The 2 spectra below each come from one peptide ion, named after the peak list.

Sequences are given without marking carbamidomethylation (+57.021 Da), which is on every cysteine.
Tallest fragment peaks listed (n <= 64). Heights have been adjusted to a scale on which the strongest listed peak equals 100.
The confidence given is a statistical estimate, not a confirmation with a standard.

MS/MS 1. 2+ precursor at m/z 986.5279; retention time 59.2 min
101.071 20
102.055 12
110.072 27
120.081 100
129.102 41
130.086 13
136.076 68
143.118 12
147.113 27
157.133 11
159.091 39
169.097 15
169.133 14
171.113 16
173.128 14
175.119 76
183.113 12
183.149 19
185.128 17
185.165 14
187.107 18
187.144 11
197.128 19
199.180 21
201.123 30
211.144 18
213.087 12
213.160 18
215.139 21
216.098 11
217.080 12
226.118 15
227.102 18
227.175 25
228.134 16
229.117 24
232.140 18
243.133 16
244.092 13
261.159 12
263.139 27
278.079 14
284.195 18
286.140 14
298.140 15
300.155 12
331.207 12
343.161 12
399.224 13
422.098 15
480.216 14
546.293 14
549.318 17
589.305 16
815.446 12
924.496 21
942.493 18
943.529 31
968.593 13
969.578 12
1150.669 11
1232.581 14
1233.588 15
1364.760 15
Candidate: DVQHQDVLLFIDNIFR
Reliability: 90%
Modifications: none
Elemental formula: C90H138N24O26
Peak identities: 101.07: immonium Q; 110.07: immonium H; 120.08: immonium F; 175.12: y_1; 187.11: a_2; 343.16: b_3; 480.22: b_4; 549.32: y_4; 589.31: b_10-H2O^2; 815.45: y_13^2; 924.50: y_7; 1150.67: y_9; 1364.76: y_11

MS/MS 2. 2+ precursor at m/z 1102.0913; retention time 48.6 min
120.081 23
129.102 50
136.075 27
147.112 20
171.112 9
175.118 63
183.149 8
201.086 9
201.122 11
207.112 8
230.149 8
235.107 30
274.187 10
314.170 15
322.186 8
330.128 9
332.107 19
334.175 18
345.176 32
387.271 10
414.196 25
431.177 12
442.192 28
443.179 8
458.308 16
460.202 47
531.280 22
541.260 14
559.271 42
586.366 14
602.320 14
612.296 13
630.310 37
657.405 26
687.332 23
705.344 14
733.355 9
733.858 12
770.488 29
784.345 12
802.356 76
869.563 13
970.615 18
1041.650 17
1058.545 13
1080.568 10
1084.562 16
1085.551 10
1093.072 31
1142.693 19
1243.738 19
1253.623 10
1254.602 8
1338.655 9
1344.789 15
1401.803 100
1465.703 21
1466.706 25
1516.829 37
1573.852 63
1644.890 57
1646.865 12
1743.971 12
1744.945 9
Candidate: KTDDVAGDGTTTATVLAQALVR
Reliability: 90%
Modifications: none
Elemental formula: C92H159N27O35
Peak identities: 171.11: VA internal; 175.12: y_1; 201.12: TV internal; 230.15: b_2; 274.19: y_2; 330.13: DDV internal; 332.11: TDD internal; 345.18: b_3; 387.27: y_3; 431.18: TDDV internal; 442.19: b_4-H2O; 443.18: b_4-NH3; 458.31: y_4; 460.20: b_4; 531.28: a_5; 541.26: b_5-H2O; 559.27: b_5; 586.37: y_5; 612.30: b_6-H2O; 630.31: b_6; 657.41: y_6; 687.33: b_7; 770.49: y_7; 784.35: b_8-H2O; 802.36: b_8; 869.56: y_8; 1041.65: y_10; 1093.07: prec-H2O^2; 1142.69: y_11; 1243.74: y_12; 1344.79: y_13; 1401.80: y_14; 1516.83: y_15; 1573.85: y_16; 1644.89: y_17; 1743.97: y_18

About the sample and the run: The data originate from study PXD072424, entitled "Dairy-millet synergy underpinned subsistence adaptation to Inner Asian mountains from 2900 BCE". Conditions of this sample: organism: Homo sapiens; material: dental calculus; extract: EDTA demineralization, FASP tryptic digest. Proteolytic enzyme: trypsin. Instrument of acquisition: Q Exactive HF.